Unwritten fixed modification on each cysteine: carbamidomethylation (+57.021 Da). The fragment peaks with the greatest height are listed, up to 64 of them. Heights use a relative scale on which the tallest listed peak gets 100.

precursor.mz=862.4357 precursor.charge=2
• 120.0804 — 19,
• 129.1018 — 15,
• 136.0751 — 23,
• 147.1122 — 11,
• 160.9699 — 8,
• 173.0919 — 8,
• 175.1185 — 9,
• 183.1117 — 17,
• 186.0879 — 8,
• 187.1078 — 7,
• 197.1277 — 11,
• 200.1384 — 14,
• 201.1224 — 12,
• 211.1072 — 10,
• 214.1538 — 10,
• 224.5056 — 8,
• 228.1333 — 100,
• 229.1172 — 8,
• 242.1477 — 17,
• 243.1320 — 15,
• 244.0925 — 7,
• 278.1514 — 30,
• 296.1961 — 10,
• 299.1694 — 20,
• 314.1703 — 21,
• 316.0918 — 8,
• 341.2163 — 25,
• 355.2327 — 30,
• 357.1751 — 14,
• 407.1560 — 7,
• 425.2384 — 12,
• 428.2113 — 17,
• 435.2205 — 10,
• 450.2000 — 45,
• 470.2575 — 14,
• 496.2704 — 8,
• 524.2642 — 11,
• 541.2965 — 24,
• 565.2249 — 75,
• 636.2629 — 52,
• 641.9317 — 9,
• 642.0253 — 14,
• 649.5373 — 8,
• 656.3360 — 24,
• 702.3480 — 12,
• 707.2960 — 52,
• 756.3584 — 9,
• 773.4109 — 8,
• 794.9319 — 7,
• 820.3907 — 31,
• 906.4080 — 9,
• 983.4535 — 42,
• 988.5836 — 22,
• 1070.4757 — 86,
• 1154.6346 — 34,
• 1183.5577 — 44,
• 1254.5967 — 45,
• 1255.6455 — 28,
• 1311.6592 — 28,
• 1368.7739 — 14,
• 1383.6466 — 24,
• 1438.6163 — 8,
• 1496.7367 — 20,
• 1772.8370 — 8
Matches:
  LNLEAISYLAADGDMK (99%)
Modified residues: none
Formula: C75H122N18O26S
Precursor mass error: +4.1 ppm
Intensity explained: 67%
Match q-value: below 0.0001
Order not shown by the fragments: L1-N2, G13-D14
Labelled peaks: y_1 +K = 147.1122, y_2 +M = 278.1514, y_4 +GD = 450.2000, y_5 +D = 565.2249, y_6 +A = 636.2629, y_7 +A = 707.2960, y_8 +L = 820.3907, y_9 +Y = 983.4535, y_10 +S = 1070.4757, y_11 +I = 1183.5577, y_12 +A = 1254.5967, y_13 +E = 1383.6466, y_14 +L = 1496.7367, b_2 +LN = 228.1333, b_3 +L = 341.2163, b_4 +E = 470.2575, b_5 +A = 541.2965, y_1-H2O = 129.1018, b_2-NH3 = 211.1072, b_5-NH3 = 524.2642, a_2 = 200.1384, int. IS-H2O = 183.1117, int. IS = 201.1224, int. LE = 243.1320, int. ADG = 244.0925, int. LEA = 314.1703, int. NLE = 357.1751, int. NLEA = 428.2113, int. AISY = 435.2205, Y immonium = 136.0751

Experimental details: The sample is from Canis lupus lupus. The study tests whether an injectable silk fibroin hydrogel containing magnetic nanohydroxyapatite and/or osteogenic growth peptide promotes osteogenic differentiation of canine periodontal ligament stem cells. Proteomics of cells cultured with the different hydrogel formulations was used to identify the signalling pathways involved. Digestion: trypsin. The instrument was Q Exactive.